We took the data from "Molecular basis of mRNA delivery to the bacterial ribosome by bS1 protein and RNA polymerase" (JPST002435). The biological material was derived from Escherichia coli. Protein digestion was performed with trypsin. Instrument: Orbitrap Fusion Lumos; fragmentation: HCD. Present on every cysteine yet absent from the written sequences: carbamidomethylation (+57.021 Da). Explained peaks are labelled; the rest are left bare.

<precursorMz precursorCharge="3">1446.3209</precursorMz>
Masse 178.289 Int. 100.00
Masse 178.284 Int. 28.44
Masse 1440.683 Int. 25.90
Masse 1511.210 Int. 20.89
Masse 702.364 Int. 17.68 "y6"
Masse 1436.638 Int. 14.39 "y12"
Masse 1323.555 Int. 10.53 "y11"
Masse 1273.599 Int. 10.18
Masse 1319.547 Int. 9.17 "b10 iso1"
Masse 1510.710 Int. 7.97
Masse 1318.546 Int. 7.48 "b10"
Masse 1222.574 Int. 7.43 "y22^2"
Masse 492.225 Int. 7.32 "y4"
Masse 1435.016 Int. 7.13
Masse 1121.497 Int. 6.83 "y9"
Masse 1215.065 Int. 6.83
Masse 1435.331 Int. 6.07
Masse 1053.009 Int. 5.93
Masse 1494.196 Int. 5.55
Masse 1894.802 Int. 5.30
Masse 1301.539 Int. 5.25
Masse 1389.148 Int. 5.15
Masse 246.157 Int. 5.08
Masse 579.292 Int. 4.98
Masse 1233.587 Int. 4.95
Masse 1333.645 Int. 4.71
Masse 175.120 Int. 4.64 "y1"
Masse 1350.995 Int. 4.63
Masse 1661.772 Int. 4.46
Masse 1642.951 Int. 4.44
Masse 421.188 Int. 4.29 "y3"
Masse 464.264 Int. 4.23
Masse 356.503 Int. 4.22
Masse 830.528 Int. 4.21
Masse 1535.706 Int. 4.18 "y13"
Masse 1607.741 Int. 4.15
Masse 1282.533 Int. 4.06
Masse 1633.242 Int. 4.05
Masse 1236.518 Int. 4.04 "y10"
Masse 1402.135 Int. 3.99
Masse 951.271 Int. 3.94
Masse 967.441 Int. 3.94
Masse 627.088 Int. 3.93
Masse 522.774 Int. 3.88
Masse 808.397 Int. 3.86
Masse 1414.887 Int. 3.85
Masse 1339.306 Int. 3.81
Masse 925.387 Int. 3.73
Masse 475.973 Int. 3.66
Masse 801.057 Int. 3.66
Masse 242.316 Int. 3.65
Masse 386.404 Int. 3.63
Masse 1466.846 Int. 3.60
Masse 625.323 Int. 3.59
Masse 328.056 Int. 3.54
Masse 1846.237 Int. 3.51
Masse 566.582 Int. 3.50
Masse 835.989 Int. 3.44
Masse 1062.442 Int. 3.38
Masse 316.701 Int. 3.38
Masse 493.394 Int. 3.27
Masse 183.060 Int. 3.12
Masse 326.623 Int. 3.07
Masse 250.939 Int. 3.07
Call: EQYQLFCDSFPFETTPDQAQAINAVLSDMCQPLAMDR
Confidence: good, 90%
Mods: only the fixed ones
Chemical formula: C187H282N48O63S4
Theoretical neutral mass: 4335.9221 Da
Cleavages seen: 11 of 36
Source protein: Transcription-repair-coupling factor (mfd, P30958)
Observed mass: 4335.941 Da
Stretches of unproven order: E1-F10, P11-T15, P16-A24, M29-Q31, P32-L33, M35-D36